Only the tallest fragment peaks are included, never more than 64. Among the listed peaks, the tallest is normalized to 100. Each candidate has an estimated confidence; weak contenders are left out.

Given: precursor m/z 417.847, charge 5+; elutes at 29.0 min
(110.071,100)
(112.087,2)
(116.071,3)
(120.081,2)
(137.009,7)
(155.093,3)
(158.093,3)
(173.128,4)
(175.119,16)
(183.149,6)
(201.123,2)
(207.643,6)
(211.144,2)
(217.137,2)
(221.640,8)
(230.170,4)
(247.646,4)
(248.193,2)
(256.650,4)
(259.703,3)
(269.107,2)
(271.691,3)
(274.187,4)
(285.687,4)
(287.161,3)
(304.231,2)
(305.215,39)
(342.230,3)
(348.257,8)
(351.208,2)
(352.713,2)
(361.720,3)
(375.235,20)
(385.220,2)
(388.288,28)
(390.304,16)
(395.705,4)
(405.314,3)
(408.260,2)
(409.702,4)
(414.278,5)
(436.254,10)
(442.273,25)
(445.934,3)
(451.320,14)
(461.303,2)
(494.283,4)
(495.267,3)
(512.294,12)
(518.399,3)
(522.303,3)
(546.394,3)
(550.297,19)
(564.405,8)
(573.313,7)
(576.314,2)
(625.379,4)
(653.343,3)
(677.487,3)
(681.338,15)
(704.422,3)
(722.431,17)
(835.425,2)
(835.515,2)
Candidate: (tmtpro)-MNMHK(tmtpro)IPLHTVR
How sure: 0.99
Modifications: a TMTpro tag on the N-terminus and a TMTpro tag on K5
Molecular formula: C80[13C]14H159N23[15N]4O21S2
Monoisotopic mass: 2084.1996 Da
Matched intensity: 63%
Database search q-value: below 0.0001
From protein: Double-strand break repair protein MRE11 (MRE11, P49959)
Protein's organism: Homo sapiens
Order not fixed by the main ion series: none
Peak assignments:
(110.071,100) <H immonium>
(112.087,2) <R-NH3 immonium>
(116.071,3) <none>
(120.081,2) <none>
(137.009,7) <none>
(155.093,3) <none>
(158.093,3) <y1-NH3>
(173.128,4) <internal TV-CO>
(175.119,16) <y1>
(183.149,6) <internal IP-CO>
(201.123,2) <internal TV>
(207.643,6) <none>
(211.144,2) <internal IP>
(217.137,2) <none>
(221.640,8) <none>
(230.170,4) <none>
(247.646,4) <y4-H2O^2+>
(248.193,2) <none>
(256.650,4) <y4^2+>
(259.703,3) <none>
(269.107,2) <internal MH>
(271.691,3) <none>
(274.187,4) <y2>
(285.687,4) <none>
(287.161,3) <none>
(304.231,2) <none>
(305.215,39) <cleaved tag>
(342.230,3) <none>
(348.257,8) <none>
(351.208,2) <none>
(352.713,2) <y6-H2O^2+>
(361.720,3) <y6^2+>
(375.235,20) <y3>
(385.220,2) <none>
(388.288,28) <none>
(390.304,16) <none>
(395.705,4) <none>
(405.314,3) <none>
(408.260,2) <a1>
(409.702,4) <b4^2+>
(414.278,5) <none>
(436.254,10) <b1>
(442.273,25) <none>
(445.934,3) <none>
(451.320,14) <none>
(461.303,2) <none>
(494.283,4) <y4-H2O>
(495.267,3) <y4-NH3>
(512.294,12) <y4>
(518.399,3) <internal K(tmtpro)I-CO>
(522.303,3) <a2>
(546.394,3) <internal K(tmtpro)I>
(550.297,19) <b2>
(564.405,8) <none>
(573.313,7) <none>
(576.314,2) <none>
(625.379,4) <y5>
(653.343,3) <a3>
(677.487,3) <none>
(681.338,15) <b3>
(704.422,3) <y6-H2O>
(722.431,17) <y6>
(835.425,2) <none>
(835.515,2) <y7>

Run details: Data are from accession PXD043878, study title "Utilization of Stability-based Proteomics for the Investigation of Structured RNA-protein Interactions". The sample derives from Homo sapiens. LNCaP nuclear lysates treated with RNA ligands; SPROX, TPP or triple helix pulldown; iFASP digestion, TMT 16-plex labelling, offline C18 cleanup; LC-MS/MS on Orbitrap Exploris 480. Sample details: strain: LNCaP; material: nuclear lysate. Protease for the digest: trypsin. Fragmentation: HCD; instrument: Orbitrap Exploris 480.